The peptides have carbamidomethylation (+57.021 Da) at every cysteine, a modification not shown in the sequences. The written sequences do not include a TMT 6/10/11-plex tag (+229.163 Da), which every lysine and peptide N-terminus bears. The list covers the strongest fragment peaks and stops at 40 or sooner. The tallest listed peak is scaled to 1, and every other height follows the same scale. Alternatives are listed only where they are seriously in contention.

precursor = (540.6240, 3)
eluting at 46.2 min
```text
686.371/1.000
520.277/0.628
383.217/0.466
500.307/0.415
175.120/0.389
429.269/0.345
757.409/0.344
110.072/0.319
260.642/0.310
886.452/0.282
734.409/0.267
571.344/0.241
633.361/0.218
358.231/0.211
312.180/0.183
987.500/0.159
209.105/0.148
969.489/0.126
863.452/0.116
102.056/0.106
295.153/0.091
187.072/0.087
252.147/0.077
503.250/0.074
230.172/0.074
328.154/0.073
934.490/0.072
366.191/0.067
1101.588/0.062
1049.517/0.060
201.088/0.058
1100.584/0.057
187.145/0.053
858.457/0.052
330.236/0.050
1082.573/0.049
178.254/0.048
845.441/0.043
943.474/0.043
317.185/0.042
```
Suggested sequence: QAAADAETLHAHR 99%
Elemental formula: C65[13C]4H111N22[15N]O22
Cleavages seen: 12 of 12
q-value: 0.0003
Protein: Rubrerythrin (Dhaf_2295, B8FT92)
Location: 44-56
Organism: Desulfitobacterium hafniense
Peptide ends: one end was not made by the enzyme
Order not fixed by the main ion series: none
Marked peaks: imm. E at 102.056; imm. H at 110.072; y1 at 175.120; internal-AD at 187.072; internal-AE at 201.088; internal-HA at 209.105; intact tag at 230.172; y4++ at 260.642; y2-NH3 at 295.153; y2 at 312.180; y5++ at 317.185; a1 at 330.236; b1 at 358.231; y3-NH3 at 366.191; y3 at 383.217; b2 at 429.269; b3 at 500.307; y4-NH3 at 503.250; y4 at 520.277; b4 at 571.344; y5 at 633.361; b5 at 686.371; y6 at 734.409; b6 at 757.409; y7-H2O at 845.441; a7 at 858.457; y7 at 863.452; b7 at 886.452; y8 at 934.490; b8-H2O at 969.489; b8 at 987.500; y9 at 1049.517; b9-H2O at 1082.573; b9 at 1100.584; b9 13C at 1101.588

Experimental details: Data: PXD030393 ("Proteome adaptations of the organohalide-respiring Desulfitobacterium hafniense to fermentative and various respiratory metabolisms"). Species sampled: Desulfitobacterium hafniense DCB-2. Conditions of this sample: strain: DCB-2; material: cells; extract: OFF-Gel peptide fraction; fraction: 08. Proteins were subjected to digestion with trypsin. Peptides were fragmented with HCD and the spectra were recorded on Orbitrap Fusion Lumos.